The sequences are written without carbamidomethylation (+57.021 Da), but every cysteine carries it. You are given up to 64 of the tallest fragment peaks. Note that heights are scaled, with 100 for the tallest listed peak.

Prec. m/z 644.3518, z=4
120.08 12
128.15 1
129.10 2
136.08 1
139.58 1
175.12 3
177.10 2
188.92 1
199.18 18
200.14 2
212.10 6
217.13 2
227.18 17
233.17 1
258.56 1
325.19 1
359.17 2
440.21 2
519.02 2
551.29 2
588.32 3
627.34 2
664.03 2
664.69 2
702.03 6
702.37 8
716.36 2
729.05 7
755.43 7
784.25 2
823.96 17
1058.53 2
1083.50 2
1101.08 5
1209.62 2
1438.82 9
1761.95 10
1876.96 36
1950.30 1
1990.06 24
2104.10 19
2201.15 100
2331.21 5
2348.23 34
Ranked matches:
  ILFPNIDDHAVLQWERPELIR	very strong, 99%
Elemental formula: C119H184N32O32 | Theoretical neutral mass: 2573.3754 Da | Error: +1.0 ppm | Share of listed intensity explained: 90% | Observed mass: 2573.378 Da
Peak labels:
120.08 12 F immonium
128.15 1 ?
129.10 2 ?
136.08 1 ?
139.58 1 ?
175.12 3 y1
177.10 2 ?
188.92 1 ?
199.18 18 a2
200.14 2 ?
212.10 6 internal PN
217.13 2 ?
227.18 17 b2
233.17 1 ?
258.56 1 ?
325.19 1 internal PNI
359.17 2 internal FPN
440.21 2 internal PNID
519.02 2 ?
551.29 2 ?
588.32 3 ?
627.34 2 ?
664.03 2 y16^3
664.69 2 ?
702.03 6 y17^3
702.37 8 y17^3 iso1
716.36 2 ?
729.05 7 ?
755.43 7 y12^2
784.25 2 ?
823.96 17 y13^2
1058.53 2 ?
1083.50 2 ?
1101.08 5 y18^2
1209.62 2 y9-17
1438.82 9 y11
1761.95 10 y14
1876.96 36 y15
1950.30 1 ?
1990.06 24 y16
2104.10 19 y17
2201.15 100 y18
2331.21 5 y19-17
2348.23 34 y19

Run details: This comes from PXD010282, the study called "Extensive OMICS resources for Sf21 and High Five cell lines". Organisms in this study: Spodoptera frugiperda and Trichoplusia ni. The sample: strain: High Five; material: cells; extract: tryptic peptides, high pH reversed-phase prefractionated; method: MaxQuant Andromeda peak list, HCD FTMS. The peptides come from proteins digested with trypsin. Fragments with a clear isotope pattern were recalculated as singly charged ions.